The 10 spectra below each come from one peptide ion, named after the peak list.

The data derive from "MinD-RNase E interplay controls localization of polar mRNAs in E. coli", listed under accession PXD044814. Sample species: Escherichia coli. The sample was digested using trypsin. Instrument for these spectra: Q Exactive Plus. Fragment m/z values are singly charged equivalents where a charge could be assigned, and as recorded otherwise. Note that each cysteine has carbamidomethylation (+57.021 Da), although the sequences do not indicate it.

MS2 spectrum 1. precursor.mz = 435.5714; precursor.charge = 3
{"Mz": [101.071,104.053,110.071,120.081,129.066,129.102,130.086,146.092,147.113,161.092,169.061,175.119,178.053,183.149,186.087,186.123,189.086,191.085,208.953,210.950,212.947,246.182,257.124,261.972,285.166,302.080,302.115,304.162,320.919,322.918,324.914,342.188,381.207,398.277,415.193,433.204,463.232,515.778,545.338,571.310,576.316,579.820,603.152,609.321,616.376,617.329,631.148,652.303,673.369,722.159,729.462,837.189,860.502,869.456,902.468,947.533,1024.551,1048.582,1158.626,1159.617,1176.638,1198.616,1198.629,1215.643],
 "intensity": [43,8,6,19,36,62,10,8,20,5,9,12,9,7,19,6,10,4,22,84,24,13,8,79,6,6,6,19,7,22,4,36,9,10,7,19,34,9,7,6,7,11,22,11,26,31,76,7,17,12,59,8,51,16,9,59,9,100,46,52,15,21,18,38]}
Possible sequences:
1) AGQTSMIARLEK	near certain
Labelled peaks: y9 = 1048.582, y1-18 = 129.102, y8 = 947.533, y6 = 729.462, y10-17 = 1159.617, y7 = 860.502, y10-18 = 1158.626, a2 = 101.071, y11-18 = 1215.643, b2 = 129.066, y11^2 = 617.329, y5 = 616.376, y1 = 147.113, int GQ = 186.087, y10 = 1176.638, y10-18^2 = 579.820, y1-17 = 130.086, int TS = 189.086, b3 = 257.124, imm M = 104.053, y4 = 545.338, int TS-28 = 161.092

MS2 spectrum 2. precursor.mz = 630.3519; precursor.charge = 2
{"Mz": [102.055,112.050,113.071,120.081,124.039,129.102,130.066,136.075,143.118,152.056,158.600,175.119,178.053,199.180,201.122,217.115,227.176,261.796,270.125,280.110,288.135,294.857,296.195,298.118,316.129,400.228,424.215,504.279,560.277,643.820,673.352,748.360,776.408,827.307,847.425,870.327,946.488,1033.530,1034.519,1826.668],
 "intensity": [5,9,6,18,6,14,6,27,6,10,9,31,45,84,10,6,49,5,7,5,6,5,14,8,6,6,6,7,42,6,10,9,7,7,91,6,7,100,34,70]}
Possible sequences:
1) ILSVSQQSLER	near certain
Labelled peaks: y9 = 1033.530, y7 = 847.425, a2 = 199.180, b2 = 227.176, y1 = 175.119, b3-18 = 296.195, int LS = 201.122, y8 = 946.488, y4 = 504.279, y7^2 = 424.215, imm E = 102.055

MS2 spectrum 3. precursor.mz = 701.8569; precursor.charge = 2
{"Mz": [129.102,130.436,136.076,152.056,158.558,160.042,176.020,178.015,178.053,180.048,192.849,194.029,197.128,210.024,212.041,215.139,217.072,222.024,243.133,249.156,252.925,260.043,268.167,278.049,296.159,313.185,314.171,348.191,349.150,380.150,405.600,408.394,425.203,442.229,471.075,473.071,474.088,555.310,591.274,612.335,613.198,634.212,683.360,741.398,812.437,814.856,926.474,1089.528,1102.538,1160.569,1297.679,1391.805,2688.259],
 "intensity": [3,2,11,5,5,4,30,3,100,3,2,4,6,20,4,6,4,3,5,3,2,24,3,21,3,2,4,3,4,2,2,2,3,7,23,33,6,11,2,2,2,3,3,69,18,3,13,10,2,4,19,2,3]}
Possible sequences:
1) ELAYNAPGNQGLR	very likely
Labelled peaks: y7 = 741.398, y8 = 812.437, y9 = 926.474, imm Y = 136.076, y10 = 1089.528, a2 = 215.139, b2 = 243.133, b3 = 314.171, int AYN = 349.150, y11 = 1160.569, int LAY = 348.191, b3-18 = 296.159, b5 = 591.274

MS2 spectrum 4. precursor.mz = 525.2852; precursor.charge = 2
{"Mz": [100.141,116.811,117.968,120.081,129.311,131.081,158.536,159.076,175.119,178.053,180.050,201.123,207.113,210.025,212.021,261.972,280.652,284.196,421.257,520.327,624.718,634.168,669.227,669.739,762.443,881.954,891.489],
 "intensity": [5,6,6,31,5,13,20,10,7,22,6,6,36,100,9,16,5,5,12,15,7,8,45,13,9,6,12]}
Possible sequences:
1) SAEELVFVR	near certain
Labelled peaks: imm F = 120.081, y4 = 520.327, a2 = 131.081, y7 = 891.489, y3 = 421.257, b2 = 159.076, y6 = 762.443, y1 = 175.119

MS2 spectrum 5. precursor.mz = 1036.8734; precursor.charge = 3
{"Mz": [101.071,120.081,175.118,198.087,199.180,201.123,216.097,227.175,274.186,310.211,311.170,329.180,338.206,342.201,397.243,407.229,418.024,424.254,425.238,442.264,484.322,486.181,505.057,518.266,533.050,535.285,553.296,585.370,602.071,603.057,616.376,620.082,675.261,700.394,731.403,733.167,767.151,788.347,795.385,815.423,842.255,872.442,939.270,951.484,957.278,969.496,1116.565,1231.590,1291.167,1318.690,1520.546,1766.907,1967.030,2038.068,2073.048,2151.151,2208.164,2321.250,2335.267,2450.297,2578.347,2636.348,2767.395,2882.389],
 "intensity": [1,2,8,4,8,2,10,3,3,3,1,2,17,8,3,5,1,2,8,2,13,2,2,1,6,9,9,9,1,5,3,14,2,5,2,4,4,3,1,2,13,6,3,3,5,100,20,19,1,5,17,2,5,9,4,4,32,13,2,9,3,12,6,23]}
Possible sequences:
1) LIDMGEEIGLATVYRVLNQFDDAGIVTR	very likely
Labelled peaks: y20 = 2208.164, y21 = 2321.250, y24 = 2636.348, y22 = 2450.297, y18 = 2038.068, y1 = 175.118, b3 = 342.201, a2 = 199.180, y25 = 2767.395, b16-17^2 = 872.442, y17 = 1967.030, y24^2 = 1318.690, y19 = 2151.151, y6 = 616.376, b7 = 788.347, b2 = 227.175, y15 = 1766.907, y7 = 731.403, imm F = 120.081, imm Q = 101.071

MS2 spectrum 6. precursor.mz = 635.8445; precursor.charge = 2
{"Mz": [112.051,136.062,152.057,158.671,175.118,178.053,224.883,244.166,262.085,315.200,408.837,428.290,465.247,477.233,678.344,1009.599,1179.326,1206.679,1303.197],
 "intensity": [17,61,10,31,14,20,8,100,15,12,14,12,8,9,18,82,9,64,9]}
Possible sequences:
1) M[+15.9949]NPLKAGDIAPK	very likely
Labelled peaks: y2 = 244.166, y10 = 1009.599, b2 = 262.085, y3 = 315.200, y4 = 428.290

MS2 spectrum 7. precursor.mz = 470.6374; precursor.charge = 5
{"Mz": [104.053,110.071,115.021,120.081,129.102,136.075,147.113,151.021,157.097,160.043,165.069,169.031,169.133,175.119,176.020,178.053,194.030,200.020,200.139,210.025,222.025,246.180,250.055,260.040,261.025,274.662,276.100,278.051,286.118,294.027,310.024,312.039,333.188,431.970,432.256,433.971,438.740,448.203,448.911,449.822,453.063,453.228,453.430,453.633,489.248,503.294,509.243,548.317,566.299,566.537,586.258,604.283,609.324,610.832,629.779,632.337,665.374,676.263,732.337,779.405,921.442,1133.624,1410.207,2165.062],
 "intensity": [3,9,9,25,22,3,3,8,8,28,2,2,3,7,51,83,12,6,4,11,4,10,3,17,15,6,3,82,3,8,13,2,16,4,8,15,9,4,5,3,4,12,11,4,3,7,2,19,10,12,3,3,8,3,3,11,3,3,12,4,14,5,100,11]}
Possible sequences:
1) SPVNHNVDHEEIAKFEAVASR	very likely
Labelled peaks: imm F = 120.081, y3 = 333.188, y20^5 = 453.228, y19 = 2165.062, y20^5+i = 453.430, y6 = 632.337, imm H = 110.071, a2 = 157.097, y4 = 432.256, y5 = 503.294, y1 = 175.119, y7 = 779.405, y20^5+2i = 453.633, b11^2 = 629.779, y11^2 = 610.832

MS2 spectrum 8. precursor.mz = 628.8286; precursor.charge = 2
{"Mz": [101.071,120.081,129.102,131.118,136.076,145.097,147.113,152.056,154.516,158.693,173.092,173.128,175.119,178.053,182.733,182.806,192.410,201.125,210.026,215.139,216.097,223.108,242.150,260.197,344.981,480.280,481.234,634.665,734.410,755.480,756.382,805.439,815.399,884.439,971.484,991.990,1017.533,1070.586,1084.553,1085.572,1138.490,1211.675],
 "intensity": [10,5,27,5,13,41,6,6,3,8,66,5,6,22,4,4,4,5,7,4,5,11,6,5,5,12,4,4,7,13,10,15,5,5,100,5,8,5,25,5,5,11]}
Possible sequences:
1) TAISQFEGYIK	near certain
Labelled peaks: y8 = 971.484, b2 = 173.092, a2 = 145.097, y1-18 = 129.102, y9 = 1084.553, imm Y = 136.076, y4 = 480.280, imm Q = 101.071, y6 = 756.382, y1 = 147.113, imm F = 120.081, y7 = 884.439, y2 = 260.197, int IS = 201.125, int IS-28 = 173.128, int SQ = 216.097

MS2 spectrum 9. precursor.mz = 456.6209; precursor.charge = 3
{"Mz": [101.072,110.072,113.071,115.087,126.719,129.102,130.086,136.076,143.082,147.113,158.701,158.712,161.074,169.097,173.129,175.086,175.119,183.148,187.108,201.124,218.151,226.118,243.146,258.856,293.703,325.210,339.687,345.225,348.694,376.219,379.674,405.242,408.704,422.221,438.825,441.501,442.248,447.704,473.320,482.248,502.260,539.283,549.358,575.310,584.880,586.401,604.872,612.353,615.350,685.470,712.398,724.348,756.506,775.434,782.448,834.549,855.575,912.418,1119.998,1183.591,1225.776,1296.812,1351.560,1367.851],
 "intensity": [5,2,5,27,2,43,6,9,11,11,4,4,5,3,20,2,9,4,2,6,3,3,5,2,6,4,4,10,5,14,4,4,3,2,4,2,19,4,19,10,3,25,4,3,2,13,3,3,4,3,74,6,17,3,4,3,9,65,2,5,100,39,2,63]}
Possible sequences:
1) AAGANKVAVIKAVR	near certain
Labelled peaks: y12 = 1225.776, prec = 1367.851, y13 = 1296.812, a2 = 115.087, y4 = 473.320, y7 = 756.506, y5 = 586.401, b2 = 143.082, y3 = 345.225, y1 = 175.119, y8 = 855.575, y5^2 = 293.703, b9 = 782.448, y10^2 = 549.358, b7 = 612.353, y6 = 685.470, y12-17^2 = 604.872, y11^2 = 584.880

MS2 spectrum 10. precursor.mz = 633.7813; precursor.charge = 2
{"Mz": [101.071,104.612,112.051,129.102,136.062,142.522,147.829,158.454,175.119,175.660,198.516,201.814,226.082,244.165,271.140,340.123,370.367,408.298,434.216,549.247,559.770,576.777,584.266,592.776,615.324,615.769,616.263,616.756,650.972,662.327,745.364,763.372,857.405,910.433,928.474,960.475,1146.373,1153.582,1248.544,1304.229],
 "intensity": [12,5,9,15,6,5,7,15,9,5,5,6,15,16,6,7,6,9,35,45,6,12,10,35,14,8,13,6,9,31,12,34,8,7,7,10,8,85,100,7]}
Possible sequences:
1) QNNM[+15.9949]TLDQMR	near certain
Labelled peaks: y4 = 549.247, y3 = 434.216, y6 = 763.372, y5 = 662.327, b2-17 = 226.082, a1 = 101.071, y6-18 = 745.364, y1 = 175.119, b3-17 = 340.123